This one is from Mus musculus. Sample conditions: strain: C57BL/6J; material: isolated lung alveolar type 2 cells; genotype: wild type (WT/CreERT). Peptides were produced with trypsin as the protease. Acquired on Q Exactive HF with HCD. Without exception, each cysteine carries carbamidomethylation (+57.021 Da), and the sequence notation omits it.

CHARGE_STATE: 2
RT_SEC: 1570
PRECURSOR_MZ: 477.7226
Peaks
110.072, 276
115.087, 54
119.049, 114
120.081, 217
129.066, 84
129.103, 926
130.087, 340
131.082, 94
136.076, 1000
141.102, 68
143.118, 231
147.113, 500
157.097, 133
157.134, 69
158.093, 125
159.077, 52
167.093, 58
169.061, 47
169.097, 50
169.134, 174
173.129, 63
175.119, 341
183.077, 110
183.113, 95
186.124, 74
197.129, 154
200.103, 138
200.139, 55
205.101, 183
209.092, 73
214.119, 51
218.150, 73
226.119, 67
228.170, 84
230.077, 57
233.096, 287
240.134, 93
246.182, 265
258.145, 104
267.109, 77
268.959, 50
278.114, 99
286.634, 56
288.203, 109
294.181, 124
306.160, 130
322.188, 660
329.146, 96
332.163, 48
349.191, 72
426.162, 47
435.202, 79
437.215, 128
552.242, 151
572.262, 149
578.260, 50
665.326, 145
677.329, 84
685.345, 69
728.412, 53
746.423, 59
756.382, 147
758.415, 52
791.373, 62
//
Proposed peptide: YNVNDMAK (prob. 0.99)
Formula: C40H63N11O14S
Error: +3.1 ppm
Intensity explained: 35%
From protein: Secretoglobin family 1C member 1 (Scgb1c1, Q7M742)
Position in protein: 53-60
Precursor neutral mass: 953.431 Da
Residues whose order the peaks leave open: N4-D5
Explained peaks: 136.076 [imm. Y], 129.103 [y1-18], 147.113 [y1], 130.087 [y1-17], 278.114 [b2], 329.146 [int VND], 677.329 [y6], 218.150 [y2], 349.191 [y3], 791.373 [y7], 200.139 [y2-18], 578.260 [y5], 332.163 [y3-17]